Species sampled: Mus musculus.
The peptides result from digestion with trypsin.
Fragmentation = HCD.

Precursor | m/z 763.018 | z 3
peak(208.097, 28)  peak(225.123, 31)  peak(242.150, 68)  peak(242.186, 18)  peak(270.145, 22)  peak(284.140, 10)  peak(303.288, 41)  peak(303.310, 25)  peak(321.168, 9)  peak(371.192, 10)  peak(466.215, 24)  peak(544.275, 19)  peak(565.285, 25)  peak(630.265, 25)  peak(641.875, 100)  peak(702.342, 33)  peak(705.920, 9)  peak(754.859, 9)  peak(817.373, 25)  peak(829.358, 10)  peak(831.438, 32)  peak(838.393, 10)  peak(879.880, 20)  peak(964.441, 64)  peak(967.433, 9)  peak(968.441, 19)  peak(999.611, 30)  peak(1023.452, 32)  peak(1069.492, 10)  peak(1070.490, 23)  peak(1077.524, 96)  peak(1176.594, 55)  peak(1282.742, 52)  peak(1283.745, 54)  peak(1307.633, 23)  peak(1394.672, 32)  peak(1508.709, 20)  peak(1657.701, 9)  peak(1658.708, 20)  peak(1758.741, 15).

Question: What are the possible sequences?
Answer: LQSSLTC(+45.99)NSMVLFDHVGC(+45.99)LK (confidence 0.99)

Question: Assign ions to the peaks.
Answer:
y(4)+	466.215
y(5)+ +V	565.285
y(6)+ +H	702.342
y(7)+ +D	817.373
y(8)+ +F	964.441
y(9)+ +L	1077.524
y(10)+ +V	1176.594
y(11)+ +M	1307.633
y(12)+ +S	1394.672
y(13)+ +N	1508.709
y(13)++	754.859
y(14)+ +C(+45.99)	1657.701
y(14)++	829.358
y(15)+ +T	1758.741
y(15)++	879.880
y(18)++ +SSL	1023.452
b(2)+ +LQ	242.150
y(2)-H2O+	242.186
b(2)-NH3+	225.123

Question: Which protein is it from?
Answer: DNA topoisomerase 2-alpha (Top2a, Q01320), residues 990 to 1009.